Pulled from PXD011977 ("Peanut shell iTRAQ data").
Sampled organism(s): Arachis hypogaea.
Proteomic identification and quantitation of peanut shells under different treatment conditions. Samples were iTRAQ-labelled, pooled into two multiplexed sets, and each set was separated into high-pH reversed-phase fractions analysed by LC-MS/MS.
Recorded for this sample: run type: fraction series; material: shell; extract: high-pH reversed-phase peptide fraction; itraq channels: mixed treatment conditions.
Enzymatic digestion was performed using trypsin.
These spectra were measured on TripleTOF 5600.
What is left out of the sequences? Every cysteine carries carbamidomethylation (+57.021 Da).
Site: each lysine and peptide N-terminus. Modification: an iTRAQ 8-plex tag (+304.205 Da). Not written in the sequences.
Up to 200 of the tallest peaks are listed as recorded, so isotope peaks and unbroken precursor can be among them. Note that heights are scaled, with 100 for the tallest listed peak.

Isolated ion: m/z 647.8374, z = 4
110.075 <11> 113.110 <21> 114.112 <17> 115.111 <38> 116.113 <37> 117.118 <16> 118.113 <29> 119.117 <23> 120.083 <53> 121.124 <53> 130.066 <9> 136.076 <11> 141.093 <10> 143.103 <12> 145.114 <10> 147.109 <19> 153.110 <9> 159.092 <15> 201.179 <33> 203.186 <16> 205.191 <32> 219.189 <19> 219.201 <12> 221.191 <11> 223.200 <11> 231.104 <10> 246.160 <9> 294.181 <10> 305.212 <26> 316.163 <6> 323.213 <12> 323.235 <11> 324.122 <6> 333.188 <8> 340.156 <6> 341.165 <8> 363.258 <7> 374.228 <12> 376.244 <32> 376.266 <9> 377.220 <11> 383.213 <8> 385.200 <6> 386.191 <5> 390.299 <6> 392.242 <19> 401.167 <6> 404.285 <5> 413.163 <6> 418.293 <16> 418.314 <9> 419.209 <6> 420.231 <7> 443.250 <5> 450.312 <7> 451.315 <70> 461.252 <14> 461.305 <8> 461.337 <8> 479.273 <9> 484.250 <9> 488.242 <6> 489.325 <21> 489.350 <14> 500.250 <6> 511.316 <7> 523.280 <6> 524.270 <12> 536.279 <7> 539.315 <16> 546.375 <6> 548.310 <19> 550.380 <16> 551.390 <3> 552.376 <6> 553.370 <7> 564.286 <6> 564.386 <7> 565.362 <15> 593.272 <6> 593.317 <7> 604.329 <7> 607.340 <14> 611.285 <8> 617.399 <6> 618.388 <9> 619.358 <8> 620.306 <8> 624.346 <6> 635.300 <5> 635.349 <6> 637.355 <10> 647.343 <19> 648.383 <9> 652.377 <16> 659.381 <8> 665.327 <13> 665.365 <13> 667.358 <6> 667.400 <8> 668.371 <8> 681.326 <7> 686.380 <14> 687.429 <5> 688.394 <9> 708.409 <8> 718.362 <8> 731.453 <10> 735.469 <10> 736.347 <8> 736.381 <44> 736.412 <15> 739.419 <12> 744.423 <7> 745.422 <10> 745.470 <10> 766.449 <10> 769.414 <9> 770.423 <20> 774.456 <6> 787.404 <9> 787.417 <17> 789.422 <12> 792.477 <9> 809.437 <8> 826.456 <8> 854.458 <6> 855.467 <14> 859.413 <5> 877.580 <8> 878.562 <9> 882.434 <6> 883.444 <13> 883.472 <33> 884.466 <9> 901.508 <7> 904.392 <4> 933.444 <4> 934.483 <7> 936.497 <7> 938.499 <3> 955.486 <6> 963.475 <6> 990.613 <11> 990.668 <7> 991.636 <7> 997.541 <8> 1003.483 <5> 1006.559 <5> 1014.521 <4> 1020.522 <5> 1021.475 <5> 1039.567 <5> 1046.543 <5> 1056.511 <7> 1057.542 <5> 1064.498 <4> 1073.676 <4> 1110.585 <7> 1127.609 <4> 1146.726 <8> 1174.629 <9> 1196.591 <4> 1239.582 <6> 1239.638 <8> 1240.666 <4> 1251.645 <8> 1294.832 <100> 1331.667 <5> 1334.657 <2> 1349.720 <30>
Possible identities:
* SSWAFLNEPPVTESSSNK - 99%
Modified residues: only the fixed ones
Molecular formula: C101[13C]14H178N28[15N]2O37
Calculated mass: 2587.3380 Da
Precursor error: -6.7 ppm
Source protein: Uncharacterized protein (Ahy_B06g086129, A0A444YWT5)
Location: 100-117
Organism: Arachis hypogaea
Fragment ions: 113.11 [reporter ion]; 114.11 [reporter ion]; 115.11 [reporter ion]; 116.11 [reporter ion]; 117.12 [reporter ion]; 118.11 [reporter ion]; 119.12 [reporter ion]; 159.09 [W immonium]; 294.18 [internal PPV]; 305.21 [intact tag]; 392.24 [b1+]; 451.32 [y1+]; 479.27 [b2+]; 524.27 [internal PPVTE]; 565.36 [y2+]; 637.36 [a3+]; 665.37 [b3+]; 736.38 [b4+]; 739.42 [y4+]; 809.44 [y5-NH3+]; 826.46 [y5+]; 855.47 [a5+]; 883.47 [b5+]; 955.49 [y6+]; 1046.54 [y16-H2O++]; 1110.59 [b7+]; 1239.64 [b8+]; 1349.72 [y10+]